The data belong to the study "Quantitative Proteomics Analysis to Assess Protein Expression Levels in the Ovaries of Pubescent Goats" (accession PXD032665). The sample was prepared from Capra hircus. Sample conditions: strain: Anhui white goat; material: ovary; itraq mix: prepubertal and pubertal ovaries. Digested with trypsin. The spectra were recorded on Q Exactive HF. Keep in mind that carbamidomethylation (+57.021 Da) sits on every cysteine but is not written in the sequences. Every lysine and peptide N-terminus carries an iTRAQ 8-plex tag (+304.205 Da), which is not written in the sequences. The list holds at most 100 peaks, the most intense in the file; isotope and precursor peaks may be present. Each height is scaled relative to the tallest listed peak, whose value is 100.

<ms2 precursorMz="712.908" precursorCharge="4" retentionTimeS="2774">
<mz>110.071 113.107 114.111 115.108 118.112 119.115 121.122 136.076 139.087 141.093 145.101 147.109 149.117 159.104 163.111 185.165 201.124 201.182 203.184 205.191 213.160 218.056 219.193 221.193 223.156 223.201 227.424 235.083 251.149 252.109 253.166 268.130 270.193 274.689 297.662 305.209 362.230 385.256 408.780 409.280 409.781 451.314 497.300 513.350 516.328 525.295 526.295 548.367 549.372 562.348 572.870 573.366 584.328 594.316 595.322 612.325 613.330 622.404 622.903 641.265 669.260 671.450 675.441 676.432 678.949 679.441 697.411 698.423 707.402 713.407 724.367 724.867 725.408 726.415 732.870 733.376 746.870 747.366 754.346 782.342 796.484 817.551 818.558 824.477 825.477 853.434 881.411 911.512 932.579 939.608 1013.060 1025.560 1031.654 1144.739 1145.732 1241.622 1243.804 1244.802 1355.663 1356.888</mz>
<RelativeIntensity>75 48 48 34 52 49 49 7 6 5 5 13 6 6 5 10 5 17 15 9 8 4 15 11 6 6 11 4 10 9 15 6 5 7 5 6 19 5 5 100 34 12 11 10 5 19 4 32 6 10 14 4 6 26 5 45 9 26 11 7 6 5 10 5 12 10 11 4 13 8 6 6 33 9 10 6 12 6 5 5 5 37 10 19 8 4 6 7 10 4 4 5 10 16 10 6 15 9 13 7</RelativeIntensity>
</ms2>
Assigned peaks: 451.31 -> y1, 548.37 -> y2, 274.69 -> y2++, 817.55 -> y4, 409.28 -> y4++, 932.58 -> y5, 1031.65 -> y6, 516.33 -> y6++, 1144.74 -> y7, 572.87 -> y7++, 1243.80 -> y8, 622.40 -> y8++, 1356.89 -> y9, 678.95 -> y9++, 1013.06 -> y16++, 362.23 -> b1, 525.30 -> b2, 612.33 -> b3, 725.41 -> b4, 824.48 -> b5, 911.51 -> b6, 1025.56 -> b8, 1241.62 -> b10, 1355.66 -> b11, 746.87 -> b12++, 594.32 -> b3-H2O, 707.40 -> b4-H2O, 497.30 -> a2, 584.33 -> a3, 697.41 -> a4, 796.48 -> a5, 185.17 -> int(LV-CO), 201.12 -> int(SL), 213.16 -> int(LV), 223.16 -> int(HL-CO), 251.15 -> int(HL), 252.11 -> int(NH), 270.19 -> int(LR), 110.07 -> imm H, 136.08 -> imm Y, 305.21 -> intact tag, 113.11 -> reporter ion, 114.11 -> reporter ion, 115.11 -> reporter ion, 118.11 -> reporter ion, 119.12 -> reporter ion, 121.12 -> reporter ion, 409.78 -> y4++ M+1, 526.30 -> b2 M+1, 549.37 -> y2 M+1, 595.32 -> b3-H2O M+1, 613.33 -> b3 M+1, 622.90 -> y8++ M+1, 726.42 -> b4 M+1, 747.37 -> b12++ M+1, 818.56 -> y4 M+1, 825.48 -> b5 M+1, 1244.80 -> y8 M+1
First choice: GYSLVSGGTDNHLVLVDLRPK
Reliability: 99%
Other contenders: none in contention
Modifications: only the fixed ones
Molecular formula: C113[13C]14H210N34[15N]2O37
Calculated mass: 2847.6068 Da
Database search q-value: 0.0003
Protein: Serine hydroxymethyltransferase (SHMT2, A0A452DPN1)
Position in protein: 367-387